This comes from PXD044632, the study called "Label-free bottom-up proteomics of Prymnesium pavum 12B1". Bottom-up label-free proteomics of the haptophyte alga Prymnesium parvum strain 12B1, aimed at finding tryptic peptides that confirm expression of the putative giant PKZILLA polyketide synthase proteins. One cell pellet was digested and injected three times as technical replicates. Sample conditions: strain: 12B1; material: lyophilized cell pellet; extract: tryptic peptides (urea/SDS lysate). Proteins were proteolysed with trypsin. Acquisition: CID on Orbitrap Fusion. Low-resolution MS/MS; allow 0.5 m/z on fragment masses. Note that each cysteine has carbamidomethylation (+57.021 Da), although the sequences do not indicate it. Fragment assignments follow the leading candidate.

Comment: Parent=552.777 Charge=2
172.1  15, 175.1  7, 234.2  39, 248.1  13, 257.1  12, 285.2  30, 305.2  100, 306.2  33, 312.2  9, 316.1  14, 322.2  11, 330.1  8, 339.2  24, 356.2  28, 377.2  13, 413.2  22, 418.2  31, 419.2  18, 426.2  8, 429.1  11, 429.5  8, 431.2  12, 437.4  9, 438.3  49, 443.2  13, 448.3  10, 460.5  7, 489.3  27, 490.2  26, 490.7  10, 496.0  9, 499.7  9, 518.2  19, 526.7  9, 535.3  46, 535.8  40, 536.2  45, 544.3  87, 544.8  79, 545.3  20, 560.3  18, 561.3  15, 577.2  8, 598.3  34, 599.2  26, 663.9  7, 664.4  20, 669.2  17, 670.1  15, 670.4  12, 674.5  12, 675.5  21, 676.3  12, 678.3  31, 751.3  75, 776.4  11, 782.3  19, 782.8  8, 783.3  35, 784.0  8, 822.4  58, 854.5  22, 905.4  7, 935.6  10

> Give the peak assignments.
234.2 is y2 | 305.2 is y3 | 312.2 is b3-H2O | 330.1 is b3 | 413.2 is b4-H2O | 418.2 is y4 | 431.2 is b4 | 489.3 is y5 | 560.3 is y6 | 674.5 is y7 | 782.3 is b8-H2O | 783.3 is b8-NH3

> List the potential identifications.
{"EAETNAAIASK": "99%"}

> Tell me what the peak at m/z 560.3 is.
Ion: y6. m/z: 560.3. Corresponds to the last 6 residues (AAIASK), charge 1+.